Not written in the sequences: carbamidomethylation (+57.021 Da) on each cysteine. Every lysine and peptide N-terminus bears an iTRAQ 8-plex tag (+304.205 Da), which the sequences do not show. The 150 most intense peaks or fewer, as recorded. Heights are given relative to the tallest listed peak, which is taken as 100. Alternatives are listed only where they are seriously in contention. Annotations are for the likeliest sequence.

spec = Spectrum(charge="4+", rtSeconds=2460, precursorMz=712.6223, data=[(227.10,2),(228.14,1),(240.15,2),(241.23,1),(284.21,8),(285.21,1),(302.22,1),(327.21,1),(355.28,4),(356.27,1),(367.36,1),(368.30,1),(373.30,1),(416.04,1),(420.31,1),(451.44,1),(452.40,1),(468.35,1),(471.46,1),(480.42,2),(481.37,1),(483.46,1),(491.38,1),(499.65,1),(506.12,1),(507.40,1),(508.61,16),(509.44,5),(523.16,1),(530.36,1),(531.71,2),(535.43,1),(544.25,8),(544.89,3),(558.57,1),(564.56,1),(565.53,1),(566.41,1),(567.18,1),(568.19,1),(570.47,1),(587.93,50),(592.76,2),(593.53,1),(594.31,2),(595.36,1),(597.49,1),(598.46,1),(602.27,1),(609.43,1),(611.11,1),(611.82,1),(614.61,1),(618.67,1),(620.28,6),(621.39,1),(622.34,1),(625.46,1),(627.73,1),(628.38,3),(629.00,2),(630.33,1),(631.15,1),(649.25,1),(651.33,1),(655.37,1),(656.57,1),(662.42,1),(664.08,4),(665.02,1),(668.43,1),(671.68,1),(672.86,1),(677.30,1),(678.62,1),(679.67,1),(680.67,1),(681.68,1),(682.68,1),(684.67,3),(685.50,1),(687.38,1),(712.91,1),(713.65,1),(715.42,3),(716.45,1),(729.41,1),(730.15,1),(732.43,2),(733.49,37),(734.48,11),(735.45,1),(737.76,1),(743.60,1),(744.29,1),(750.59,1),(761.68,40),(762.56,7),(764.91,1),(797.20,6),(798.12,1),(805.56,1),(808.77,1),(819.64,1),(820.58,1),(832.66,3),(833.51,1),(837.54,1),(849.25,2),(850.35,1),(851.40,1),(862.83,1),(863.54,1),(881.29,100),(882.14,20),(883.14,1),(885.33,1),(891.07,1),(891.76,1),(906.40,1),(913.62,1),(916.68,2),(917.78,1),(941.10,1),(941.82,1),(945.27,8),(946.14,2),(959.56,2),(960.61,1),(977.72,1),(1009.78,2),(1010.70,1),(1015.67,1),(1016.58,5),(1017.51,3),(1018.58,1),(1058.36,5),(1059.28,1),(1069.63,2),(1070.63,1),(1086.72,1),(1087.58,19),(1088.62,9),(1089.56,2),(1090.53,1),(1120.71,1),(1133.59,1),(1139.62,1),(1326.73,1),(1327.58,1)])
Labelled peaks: 544.25: b8^2, 587.93: y14^3, 620.28: b3, 621.39: b3 isotope, 664.08: b11^2, 684.67: y9^2, 715.42: b4-H2O, 716.45: b4-H2O isotope, 733.49: b4, 734.48: b4 isotope, 761.68: y11^2, 832.66: y13^2, 881.29: y14^2, 945.27: y16^2, 1016.58: b7, 1017.51: b7 isotope, 1058.36: y18^2, 1087.58: b8, 1088.62: b8 isotope
Peptide: DAELPEGAPAAPGIDEAQM(ox)GKR 0.99
Formula: C107[13C]14H199N33[15N]2O41S; Calculated monoisotopic mass: 2846.4694 Da; Mass error: -3.3 ppm; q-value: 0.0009

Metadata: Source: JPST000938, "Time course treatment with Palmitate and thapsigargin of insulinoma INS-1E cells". The sample analysed here came from Rattus rattus. Conditions of this sample: material: INS-1E insulinoma cells; strain: INS-1E. Digestion protease: trypsin. Setup: LTQ Orbitrap Velos, CID. Low-resolution MS/MS; allow 0.5 m/z on fragment masses.